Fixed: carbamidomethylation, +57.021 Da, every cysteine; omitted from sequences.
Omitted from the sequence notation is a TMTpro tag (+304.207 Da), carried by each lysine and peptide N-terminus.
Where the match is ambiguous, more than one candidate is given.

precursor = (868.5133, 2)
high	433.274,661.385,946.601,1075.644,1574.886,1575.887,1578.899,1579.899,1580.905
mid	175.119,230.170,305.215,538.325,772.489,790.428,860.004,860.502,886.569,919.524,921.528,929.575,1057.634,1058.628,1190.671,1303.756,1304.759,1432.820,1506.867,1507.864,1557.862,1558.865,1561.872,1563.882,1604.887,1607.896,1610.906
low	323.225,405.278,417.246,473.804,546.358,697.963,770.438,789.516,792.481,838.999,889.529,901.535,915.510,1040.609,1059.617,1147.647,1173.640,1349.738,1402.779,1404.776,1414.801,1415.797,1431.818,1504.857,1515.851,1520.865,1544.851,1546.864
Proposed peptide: QLDEPKLER (confidence 99%)
Elemental formula: C64[13C]14H132N16[15N]4O23 | Theoretical neutral mass: 1735.0125 Da | Precursor mass error: -0.3 ppm | Intensity explained: 43% | Bond coverage: 6 of 8 | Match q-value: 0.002 | Protein match: Eukaryotic translation initiation factor 4B (EIF4B, P23588) | Measured neutral mass: 1735.012 Da | Order not shown by the fragments: P5-K6, L7-E8
Ions assigned: 1075.644 = y_6, 946.601 = y_5, 661.385 = b_3, 433.274 = b_1, 1304.759 = y_8 isotope, 929.575 = y_5-NH3, 790.428 = b_4, 175.119 = y_1, 1190.671 = y_7, 1303.756 = y_8, 1058.628 = y_6-H2O isotope, 860.502 = parent-NH3++ isotope, 1057.634 = y_6-H2O, 538.325 = y_6++, 305.215 = cleaved tag, 860.004 = parent-NH3++, 772.489 = internal-EPKL, 405.278 = a_1, 546.358 = b_2, 1173.640 = y_7-NH3, 473.804 = y_5++, 1059.617 = y_6-H2O 2nd isotope, 417.246 = y_3

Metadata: Taxonomy: Homo sapiens. Immunoprecipitates were reduced, alkylated, digested on S-Trap micro columns with trypsin, TMT-labelled, pooled, and split by high-pH reversed-phase into fractions. They were analysed by LC-MS/MS on Orbitrap Fusion Lumos and LTQ Orbitrap Velos. The peptides come from proteins digested with trypsin. Fragmentation technique: HCD.